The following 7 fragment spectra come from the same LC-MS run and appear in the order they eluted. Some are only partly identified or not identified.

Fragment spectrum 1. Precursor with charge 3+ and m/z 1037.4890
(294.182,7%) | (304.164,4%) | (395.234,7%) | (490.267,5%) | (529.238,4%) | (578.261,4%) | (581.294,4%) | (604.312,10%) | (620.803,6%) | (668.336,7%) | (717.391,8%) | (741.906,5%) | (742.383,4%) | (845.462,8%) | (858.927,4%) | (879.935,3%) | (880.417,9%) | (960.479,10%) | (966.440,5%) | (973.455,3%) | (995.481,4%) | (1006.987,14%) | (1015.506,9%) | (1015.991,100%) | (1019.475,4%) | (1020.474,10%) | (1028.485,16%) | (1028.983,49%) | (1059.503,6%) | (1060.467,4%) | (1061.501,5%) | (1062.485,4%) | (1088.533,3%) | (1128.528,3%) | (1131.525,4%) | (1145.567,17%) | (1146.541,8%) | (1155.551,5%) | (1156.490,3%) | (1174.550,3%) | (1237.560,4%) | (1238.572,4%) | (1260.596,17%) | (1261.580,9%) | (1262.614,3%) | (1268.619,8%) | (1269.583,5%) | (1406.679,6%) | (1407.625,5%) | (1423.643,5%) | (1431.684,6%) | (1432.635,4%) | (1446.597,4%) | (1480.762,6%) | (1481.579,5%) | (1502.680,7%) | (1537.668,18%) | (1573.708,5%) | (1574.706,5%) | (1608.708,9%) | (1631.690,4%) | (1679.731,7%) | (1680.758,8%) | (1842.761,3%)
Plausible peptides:
1) SGAGVC(cam)VLHNC(cam)IYAAGGYDGQDQLNSVER (prob. 99%)
Calculated mass: 3109.3982 Da
Backbone bonds with an ion: 15 of 28
Source protein: Kelch-like ECH-associated protein 1 (KEAP1, Q14145)
Species: Homo sapiens
Observed mass: 3109.445 Da
Peak labels:
(294.182,7%) = none | (304.164,4%) = y2 | (395.234,7%) = none | (490.267,5%) = y4 | (529.238,4%) = none | (578.261,4%) = b11^2 | (581.294,4%) = none | (604.312,10%) = y5 | (620.803,6%) = none | (668.336,7%) = none | (717.391,8%) = y6 | (741.906,5%) = none | (742.383,4%) = none | (845.462,8%) = y7 | (858.927,4%) = none | (879.935,3%) = none | (880.417,9%) = none | (960.479,10%) = y8 | (966.440,5%) = none | (973.455,3%) = none | (995.481,4%) = b10 | (1006.987,14%) = none | (1015.506,9%) = none | (1015.991,100%) = none | (1019.475,4%) = none | (1020.474,10%) = none | (1028.485,16%) = none | (1028.983,49%) = none | (1059.503,6%) = none | (1060.467,4%) = none | (1061.501,5%) = none | (1062.485,4%) = none | (1088.533,3%) = y9 | (1128.528,3%) = y10-17 | (1131.525,4%) = none | (1145.567,17%) = y10 | (1146.541,8%) = none | (1155.551,5%) = none | (1156.490,3%) = none | (1174.550,3%) = none | (1237.560,4%) = none | (1238.572,4%) = none | (1260.596,17%) = y11 | (1261.580,9%) = none | (1262.614,3%) = none | (1268.619,8%) = none | (1269.583,5%) = none | (1406.679,6%) = none | (1407.625,5%) = none | (1423.643,5%) = y12 | (1431.684,6%) = none | (1432.635,4%) = none | (1446.597,4%) = none | (1480.762,6%) = none | (1481.579,5%) = none | (1502.680,7%) = b14 | (1537.668,18%) = y14 | (1573.708,5%) = b15 | (1574.706,5%) = b15+i | (1608.708,9%) = y15 | (1631.690,4%) = none | (1679.731,7%) = y16 | (1680.758,8%) = none | (1842.761,3%) = none

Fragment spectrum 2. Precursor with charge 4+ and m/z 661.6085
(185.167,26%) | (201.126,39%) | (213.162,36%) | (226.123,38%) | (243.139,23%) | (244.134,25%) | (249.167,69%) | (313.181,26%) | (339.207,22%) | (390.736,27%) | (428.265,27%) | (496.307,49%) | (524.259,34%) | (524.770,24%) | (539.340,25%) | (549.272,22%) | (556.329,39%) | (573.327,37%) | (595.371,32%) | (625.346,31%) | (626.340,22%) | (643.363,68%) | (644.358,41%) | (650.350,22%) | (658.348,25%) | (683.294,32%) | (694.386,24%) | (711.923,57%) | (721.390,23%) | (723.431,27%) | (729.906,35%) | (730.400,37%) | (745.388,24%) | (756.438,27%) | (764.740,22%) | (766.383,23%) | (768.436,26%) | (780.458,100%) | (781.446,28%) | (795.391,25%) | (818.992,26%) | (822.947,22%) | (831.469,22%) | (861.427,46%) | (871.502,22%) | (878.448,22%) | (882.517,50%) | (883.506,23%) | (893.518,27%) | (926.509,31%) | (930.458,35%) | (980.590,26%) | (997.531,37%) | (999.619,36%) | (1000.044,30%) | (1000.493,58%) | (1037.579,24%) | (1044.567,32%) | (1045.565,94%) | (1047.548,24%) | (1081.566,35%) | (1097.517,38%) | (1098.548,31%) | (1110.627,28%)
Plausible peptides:
1) RSALQSINEWAAQTTDGKLPEVTK (prob. 90%)
Calculated mass: 2642.3664 Da
Backbone bonds with an ion: 6 of 23
Source protein: Serpin H1 (SERPINH1, P50454)
Species: Homo sapiens
Observed mass: 2642.405 Da
Peak labels:
(185.167,26%) = none | (201.126,39%) = none | (213.162,36%) = none | (226.123,38%) = none | (243.139,23%) = none | (244.134,25%) = none | (249.167,69%) = none | (313.181,26%) = b6-18^2 | (339.207,22%) = none | (390.736,27%) = none | (428.265,27%) = b4 | (496.307,49%) = none | (524.259,34%) = none | (524.770,24%) = none | (539.340,25%) = none | (549.272,22%) = none | (556.329,39%) = b5 | (573.327,37%) = none | (595.371,32%) = none | (625.346,31%) = b6-18 | (626.340,22%) = b6-17 | (643.363,68%) = b6 | (644.358,41%) = none | (650.350,22%) = y12-17^2 | (658.348,25%) = none | (683.294,32%) = none | (694.386,24%) = y13^2 | (711.923,57%) = none | (721.390,23%) = y14-17^2 | (723.431,27%) = none | (729.906,35%) = y14^2 | (730.400,37%) = none | (745.388,24%) = none | (756.438,27%) = none | (764.740,22%) = none | (766.383,23%) = none | (768.436,26%) = none | (780.458,100%) = none | (781.446,28%) = none | (795.391,25%) = none | (818.992,26%) = none | (822.947,22%) = y15^2 | (831.469,22%) = none | (861.427,46%) = none | (871.502,22%) = none | (878.448,22%) = none | (882.517,50%) = none | (883.506,23%) = none | (893.518,27%) = none | (926.509,31%) = none | (930.458,35%) = none | (980.590,26%) = none | (997.531,37%) = none | (999.619,36%) = none | (1000.044,30%) = none | (1000.493,58%) = none | (1037.579,24%) = none | (1044.567,32%) = none | (1045.565,94%) = none | (1047.548,24%) = none | (1081.566,35%) = none | (1097.517,38%) = none | (1098.548,31%) = none | (1110.627,28%) = none

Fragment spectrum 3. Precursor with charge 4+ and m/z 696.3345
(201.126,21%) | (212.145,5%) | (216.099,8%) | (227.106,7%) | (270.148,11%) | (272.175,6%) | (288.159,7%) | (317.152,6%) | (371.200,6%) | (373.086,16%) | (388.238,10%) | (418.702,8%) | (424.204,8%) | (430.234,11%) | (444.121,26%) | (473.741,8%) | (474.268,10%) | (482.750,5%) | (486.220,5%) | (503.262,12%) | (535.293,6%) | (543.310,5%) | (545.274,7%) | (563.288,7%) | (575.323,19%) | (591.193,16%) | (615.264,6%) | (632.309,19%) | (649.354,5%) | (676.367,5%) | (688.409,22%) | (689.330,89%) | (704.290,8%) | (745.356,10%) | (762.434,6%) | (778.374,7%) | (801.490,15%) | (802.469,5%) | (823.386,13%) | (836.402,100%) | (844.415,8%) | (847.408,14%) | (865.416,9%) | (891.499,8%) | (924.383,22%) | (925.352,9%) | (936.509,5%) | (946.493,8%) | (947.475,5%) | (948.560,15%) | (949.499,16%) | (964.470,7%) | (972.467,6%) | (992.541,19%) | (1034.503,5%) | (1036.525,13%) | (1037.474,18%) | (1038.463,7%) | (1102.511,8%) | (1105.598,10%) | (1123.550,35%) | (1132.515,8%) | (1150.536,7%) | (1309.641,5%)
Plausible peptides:
1) TSQLIPEMQEAFFQC(cam)QVC(cam)AHTTR (prob. 90%)
Calculated mass: 2781.2673 Da
Backbone bonds with an ion: 8 of 22
Source protein: DNA replication licensing factor MCM4 (MCM4, P33991)
Species: Homo sapiens
Observed mass: 2781.309 Da
Peak labels:
(201.126,21%) = none | (212.145,5%) = none | (216.099,8%) = none | (227.106,7%) = none | (270.148,11%) = none | (272.175,6%) = none | (288.159,7%) = none | (317.152,6%) = b3 | (371.200,6%) = none | (373.086,16%) = none | (388.238,10%) = none | (418.702,8%) = none | (424.204,8%) = none | (430.234,11%) = b4 | (444.121,26%) = none | (473.741,8%) = none | (474.268,10%) = none | (482.750,5%) = none | (486.220,5%) = none | (503.262,12%) = none | (535.293,6%) = none | (543.310,5%) = b5 | (545.274,7%) = none | (563.288,7%) = none | (575.323,19%) = none | (591.193,16%) = none | (615.264,6%) = none | (632.309,19%) = none | (649.354,5%) = none | (676.367,5%) = none | (688.409,22%) = none | (689.330,89%) = none | (704.290,8%) = none | (745.356,10%) = y6 | (762.434,6%) = none | (778.374,7%) = none | (801.490,15%) = none | (802.469,5%) = none | (823.386,13%) = none | (836.402,100%) = none | (844.415,8%) = y7 | (847.408,14%) = none | (865.416,9%) = y21^3 | (891.499,8%) = none | (924.383,22%) = none | (925.352,9%) = none | (936.509,5%) = none | (946.493,8%) = none | (947.475,5%) = none | (948.560,15%) = none | (949.499,16%) = none | (964.470,7%) = none | (972.467,6%) = y8 | (992.541,19%) = none | (1034.503,5%) = none | (1036.525,13%) = none | (1037.474,18%) = none | (1038.463,7%) = none | (1102.511,8%) = none | (1105.598,10%) = none | (1123.550,35%) = none | (1132.515,8%) = y9 | (1150.536,7%) = none | (1309.641,5%) = none
Probably co-isolated: TVNTFSQSVSSLFGEDNVR (3+, m/z 696.35): 201.13: b2, 388.24: y3, 503.26: y4, 563.29: b5, 632.31: y5, 689.33: y6, 836.40: y7, 1036.53: y9, 1123.55: y10

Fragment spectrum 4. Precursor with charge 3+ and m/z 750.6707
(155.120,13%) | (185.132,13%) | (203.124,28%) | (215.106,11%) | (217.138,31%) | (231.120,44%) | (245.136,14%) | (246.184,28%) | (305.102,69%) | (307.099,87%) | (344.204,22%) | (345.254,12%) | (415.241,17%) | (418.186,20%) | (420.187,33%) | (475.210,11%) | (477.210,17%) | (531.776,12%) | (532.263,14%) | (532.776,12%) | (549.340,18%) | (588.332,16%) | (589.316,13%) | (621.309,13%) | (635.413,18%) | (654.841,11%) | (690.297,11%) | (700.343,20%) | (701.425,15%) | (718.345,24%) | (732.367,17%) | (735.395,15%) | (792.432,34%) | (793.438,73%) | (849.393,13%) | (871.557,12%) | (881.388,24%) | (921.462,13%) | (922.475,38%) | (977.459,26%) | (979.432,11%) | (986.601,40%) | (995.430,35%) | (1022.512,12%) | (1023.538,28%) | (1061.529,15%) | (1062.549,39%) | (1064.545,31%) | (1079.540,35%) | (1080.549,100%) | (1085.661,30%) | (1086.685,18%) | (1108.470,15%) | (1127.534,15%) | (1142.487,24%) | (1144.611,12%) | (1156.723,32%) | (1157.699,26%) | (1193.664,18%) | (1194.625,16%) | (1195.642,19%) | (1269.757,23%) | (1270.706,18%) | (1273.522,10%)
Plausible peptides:
1) KMEDLTMQMFNMEDDMLK (prob. 90%)
Calculated mass: 2248.9547 Da
Backbone bonds with an ion: 6 of 17
Source protein: Isoform 4 of Inhibitor of nuclear factor kappa-B kinase-interacting protein (IKBIP, Q70UQ0-4)
Species: Homo sapiens
Observed mass: 2248.990 Da
Peak labels:
(155.120,13%) = none | (185.132,13%) = none | (203.124,28%) = none | (215.106,11%) = none | (217.138,31%) = none | (231.120,44%) = none | (245.136,14%) = none | (246.184,28%) = none | (305.102,69%) = none | (307.099,87%) = none | (344.204,22%) = none | (345.254,12%) = none | (415.241,17%) = none | (418.186,20%) = none | (420.187,33%) = none | (475.210,11%) = none | (477.210,17%) = none | (531.776,12%) = none | (532.263,14%) = none | (532.776,12%) = none | (549.340,18%) = none | (588.332,16%) = none | (589.316,13%) = none | (621.309,13%) = none | (635.413,18%) = none | (654.841,11%) = none | (690.297,11%) = none | (700.343,20%) = b6-18 | (701.425,15%) = none | (718.345,24%) = b6 | (732.367,17%) = none | (735.395,15%) = none | (792.432,34%) = none | (793.438,73%) = none | (849.393,13%) = b7 | (871.557,12%) = none | (881.388,24%) = y7 | (921.462,13%) = none | (922.475,38%) = none | (977.459,26%) = b8 | (979.432,11%) = none | (986.601,40%) = none | (995.430,35%) = y8 | (1022.512,12%) = none | (1023.538,28%) = none | (1061.529,15%) = none | (1062.549,39%) = none | (1064.545,31%) = none | (1079.540,35%) = none | (1080.549,100%) = none | (1085.661,30%) = none | (1086.685,18%) = none | (1108.470,15%) = b9 | (1127.534,15%) = none | (1142.487,24%) = y9 | (1144.611,12%) = none | (1156.723,32%) = none | (1157.699,26%) = none | (1193.664,18%) = none | (1194.625,16%) = none | (1195.642,19%) = none | (1269.757,23%) = none | (1270.706,18%) = none | (1273.522,10%) = y10

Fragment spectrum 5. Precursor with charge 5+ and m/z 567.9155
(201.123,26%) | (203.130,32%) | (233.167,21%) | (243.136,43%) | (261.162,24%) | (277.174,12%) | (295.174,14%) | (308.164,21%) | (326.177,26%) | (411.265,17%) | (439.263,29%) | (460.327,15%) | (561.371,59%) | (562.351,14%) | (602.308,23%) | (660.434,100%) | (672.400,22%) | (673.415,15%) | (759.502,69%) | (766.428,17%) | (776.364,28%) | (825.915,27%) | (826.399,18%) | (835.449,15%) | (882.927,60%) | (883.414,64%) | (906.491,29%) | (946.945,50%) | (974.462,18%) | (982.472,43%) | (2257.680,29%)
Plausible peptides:
1) LFLNEDDKPHNPMVNAGAIVVTSLIK (prob. 90%)
Calculated mass: 2834.5001 Da
Backbone bonds with an ion: 9 of 25
Source protein: Glutaminase kidney isoform, mitochondrial (GLS, O94925)
Species: Homo sapiens
Observed mass: 2834.541 Da
Peak labels:
(201.123,26%) = int. VT | (203.130,32%) = none | (233.167,21%) = a2 | (243.136,43%) = none | (261.162,24%) = b2 | (277.174,12%) = none | (295.174,14%) = none | (308.164,21%) = none | (326.177,26%) = none | (411.265,17%) = none | (439.263,29%) = none | (460.327,15%) = none | (561.371,59%) = y5 | (562.351,14%) = none | (602.308,23%) = none | (660.434,100%) = y6 | (672.400,22%) = none | (673.415,15%) = none | (759.502,69%) = y7 | (766.428,17%) = none | (776.364,28%) = b13^2 | (825.915,27%) = b14^2 | (826.399,18%) = none | (835.449,15%) = none | (882.927,60%) = b15^2 | (883.414,64%) = none | (906.491,29%) = none | (946.945,50%) = b17^2 | (974.462,18%) = none | (982.472,43%) = b18^2 | (2257.680,29%) = none

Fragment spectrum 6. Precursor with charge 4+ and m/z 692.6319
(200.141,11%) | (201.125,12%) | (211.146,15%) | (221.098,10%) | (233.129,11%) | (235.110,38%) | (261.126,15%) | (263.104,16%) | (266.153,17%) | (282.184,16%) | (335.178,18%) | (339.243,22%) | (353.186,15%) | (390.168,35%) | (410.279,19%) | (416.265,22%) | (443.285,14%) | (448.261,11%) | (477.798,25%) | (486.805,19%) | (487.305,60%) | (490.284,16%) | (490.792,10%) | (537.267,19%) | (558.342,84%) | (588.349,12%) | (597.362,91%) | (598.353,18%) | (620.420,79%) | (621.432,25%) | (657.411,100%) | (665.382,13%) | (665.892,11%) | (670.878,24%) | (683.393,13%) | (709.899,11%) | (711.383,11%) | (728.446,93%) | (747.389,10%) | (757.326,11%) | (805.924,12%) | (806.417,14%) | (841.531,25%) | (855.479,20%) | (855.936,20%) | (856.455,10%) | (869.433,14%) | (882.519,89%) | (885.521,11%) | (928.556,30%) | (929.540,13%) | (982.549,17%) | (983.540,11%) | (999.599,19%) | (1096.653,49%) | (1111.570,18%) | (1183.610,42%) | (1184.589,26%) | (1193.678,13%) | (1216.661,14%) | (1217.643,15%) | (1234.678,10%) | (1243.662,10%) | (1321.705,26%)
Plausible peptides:
1) MAQPIVAFTVVEVAKPNIGENWPTR (prob. 60%)
2) anything else (prob. 40%)
Observed mass: 2766.498 Da
Peak labels:
(200.141,11%) = none | (201.125,12%) = none | (211.146,15%) = none | (221.098,10%) = none | (233.129,11%) = none | (235.110,38%) = none | (261.126,15%) = none | (263.104,16%) = none | (266.153,17%) = none | (282.184,16%) = none | (335.178,18%) = none | (339.243,22%) = none | (353.186,15%) = none | (390.168,35%) = none | (410.279,19%) = none | (416.265,22%) = none | (443.285,14%) = none | (448.261,11%) = none | (477.798,25%) = none | (486.805,19%) = none | (487.305,60%) = none | (490.284,16%) = none | (490.792,10%) = none | (537.267,19%) = none | (558.342,84%) = none | (588.349,12%) = none | (597.362,91%) = none | (598.353,18%) = none | (620.420,79%) = none | (621.432,25%) = none | (657.411,100%) = none | (665.382,13%) = none | (665.892,11%) = none | (670.878,24%) = none | (683.393,13%) = a7 | (709.899,11%) = none | (711.383,11%) = b7 | (728.446,93%) = none | (747.389,10%) = none | (757.326,11%) = none | (805.924,12%) = y14^2 | (806.417,14%) = none | (841.531,25%) = none | (855.479,20%) = none | (855.936,20%) = none | (856.455,10%) = none | (869.433,14%) = none | (882.519,89%) = none | (885.521,11%) = none | (928.556,30%) = none | (929.540,13%) = none | (982.549,17%) = none | (983.540,11%) = b19^2 | (999.599,19%) = none | (1096.653,49%) = none | (1111.570,18%) = none | (1183.610,42%) = none | (1184.589,26%) = none | (1193.678,13%) = none | (1216.661,14%) = none | (1217.643,15%) = none | (1234.678,10%) = none | (1243.662,10%) = none | (1321.705,26%) = none
Probably co-isolated: DFPLKPALPPASLAVAAIQR (3+, m/z 692.42): 263.10: b2, 416.27: y3, 728.45: y7, 841.53: y8, 928.56: y9, 999.60: y10, 1096.65: y11, 1234.68: b12

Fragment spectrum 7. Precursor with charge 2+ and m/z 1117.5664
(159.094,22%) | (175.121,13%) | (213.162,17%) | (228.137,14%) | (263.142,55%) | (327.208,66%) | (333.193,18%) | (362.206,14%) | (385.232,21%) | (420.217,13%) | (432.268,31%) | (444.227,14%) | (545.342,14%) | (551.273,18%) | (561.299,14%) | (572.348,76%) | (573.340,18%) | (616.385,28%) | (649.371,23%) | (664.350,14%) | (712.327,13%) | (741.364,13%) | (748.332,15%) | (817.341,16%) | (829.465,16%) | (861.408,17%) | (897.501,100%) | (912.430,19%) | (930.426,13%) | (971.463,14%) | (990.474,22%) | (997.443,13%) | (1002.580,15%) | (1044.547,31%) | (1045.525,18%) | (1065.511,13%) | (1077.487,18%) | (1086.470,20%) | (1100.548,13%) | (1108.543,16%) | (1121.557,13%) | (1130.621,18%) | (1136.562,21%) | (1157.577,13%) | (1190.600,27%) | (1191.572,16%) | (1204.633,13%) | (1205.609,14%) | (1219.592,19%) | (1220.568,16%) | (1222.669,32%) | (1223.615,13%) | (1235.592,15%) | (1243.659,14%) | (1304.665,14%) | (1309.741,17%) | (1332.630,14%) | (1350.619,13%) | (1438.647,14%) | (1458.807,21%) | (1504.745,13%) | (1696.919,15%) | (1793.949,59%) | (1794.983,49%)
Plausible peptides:
1) DGFWSHSIFLPADTVVEWK (prob. 90%)
Calculated mass: 2233.0844 Da
Backbone bonds with an ion: 6 of 18
Source protein: Starch-binding domain-containing protein 1 (STBD1, O95210)
Species: Homo sapiens
Observed mass: 2233.118 Da
Peak labels:
(159.094,22%) = Imm-W | (175.121,13%) = none | (213.162,17%) = none | (228.137,14%) = none | (263.142,55%) = none | (327.208,66%) = none | (333.193,18%) = y2 | (362.206,14%) = none | (385.232,21%) = none | (420.217,13%) = none | (432.268,31%) = none | (444.227,14%) = y3-18 | (545.342,14%) = none | (551.273,18%) = none | (561.299,14%) = y4 | (572.348,76%) = none | (573.340,18%) = none | (616.385,28%) = none | (649.371,23%) = none | (664.350,14%) = none | (712.327,13%) = none | (741.364,13%) = none | (748.332,15%) = none | (817.341,16%) = b7 | (829.465,16%) = none | (861.408,17%) = none | (897.501,100%) = none | (912.430,19%) = none | (930.426,13%) = b8 | (971.463,14%) = none | (990.474,22%) = none | (997.443,13%) = none | (1002.580,15%) = none | (1044.547,31%) = y9 | (1045.525,18%) = none | (1065.511,13%) = none | (1077.487,18%) = b9 | (1086.470,20%) = none | (1100.548,13%) = none | (1108.543,16%) = precursor-18^2 | (1121.557,13%) = none | (1130.621,18%) = none | (1136.562,21%) = none | (1157.577,13%) = none | (1190.600,27%) = none | (1191.572,16%) = none | (1204.633,13%) = none | (1205.609,14%) = none | (1219.592,19%) = none | (1220.568,16%) = none | (1222.669,32%) = none | (1223.615,13%) = none | (1235.592,15%) = none | (1243.659,14%) = none | (1304.665,14%) = y11 | (1309.741,17%) = none | (1332.630,14%) = none | (1350.619,13%) = none | (1438.647,14%) = none | (1458.807,21%) = none | (1504.745,13%) = none | (1696.919,15%) = none | (1793.949,59%) = none | (1794.983,49%) = none

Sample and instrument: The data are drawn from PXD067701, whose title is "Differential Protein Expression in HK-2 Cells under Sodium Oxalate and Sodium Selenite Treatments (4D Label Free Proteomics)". This one is from Homo sapiens. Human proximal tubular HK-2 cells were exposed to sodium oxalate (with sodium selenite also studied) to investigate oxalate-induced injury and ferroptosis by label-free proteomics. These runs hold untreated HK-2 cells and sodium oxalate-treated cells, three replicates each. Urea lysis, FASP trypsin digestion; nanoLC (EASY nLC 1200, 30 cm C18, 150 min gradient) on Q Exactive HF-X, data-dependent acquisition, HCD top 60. Sample details: strain: HK-2; material: cells. Digested with trypsin. Note that fragmentation was by HCD.